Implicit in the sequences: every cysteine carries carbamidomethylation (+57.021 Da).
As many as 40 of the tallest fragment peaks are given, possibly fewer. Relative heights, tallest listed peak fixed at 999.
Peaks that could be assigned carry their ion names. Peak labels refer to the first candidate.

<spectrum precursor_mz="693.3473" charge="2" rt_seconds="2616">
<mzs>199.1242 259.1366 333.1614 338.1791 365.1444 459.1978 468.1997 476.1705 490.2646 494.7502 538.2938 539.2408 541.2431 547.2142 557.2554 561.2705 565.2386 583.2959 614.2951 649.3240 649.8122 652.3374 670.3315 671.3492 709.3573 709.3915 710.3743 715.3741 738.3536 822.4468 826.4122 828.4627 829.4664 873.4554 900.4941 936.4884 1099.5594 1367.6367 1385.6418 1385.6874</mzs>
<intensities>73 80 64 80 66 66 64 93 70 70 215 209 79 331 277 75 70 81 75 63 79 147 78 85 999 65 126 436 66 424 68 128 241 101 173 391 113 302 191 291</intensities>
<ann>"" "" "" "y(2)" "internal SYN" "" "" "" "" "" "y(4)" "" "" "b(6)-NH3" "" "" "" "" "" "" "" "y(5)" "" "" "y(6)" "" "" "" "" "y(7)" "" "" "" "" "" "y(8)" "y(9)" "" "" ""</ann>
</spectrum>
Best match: AAGSYNLGNSIYR (very high, 99%)
Modified residues: none; Elemental formula: C60H92N18O20; Calculated monoisotopic mass: 1384.6735 Da; Error: +4.7 ppm; Matched intensity: 41%; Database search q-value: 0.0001; From protein: Tetratricopeptide repeat-containing protein (SAMN05444388_10994, A0A1M5S280); Measured neutral mass: 1384.680 Da; Residues the ladder does not order: A1-S4, S10-I11, Y12-R13

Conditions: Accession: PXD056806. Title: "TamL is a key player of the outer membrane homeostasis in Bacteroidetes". Sample source (organism): Flavobacterium johnsoniae. Sample details: medium: CYE medium. Enzyme used for proteolysis: trypsin. Mass spectrometer used: timsTOF Pro.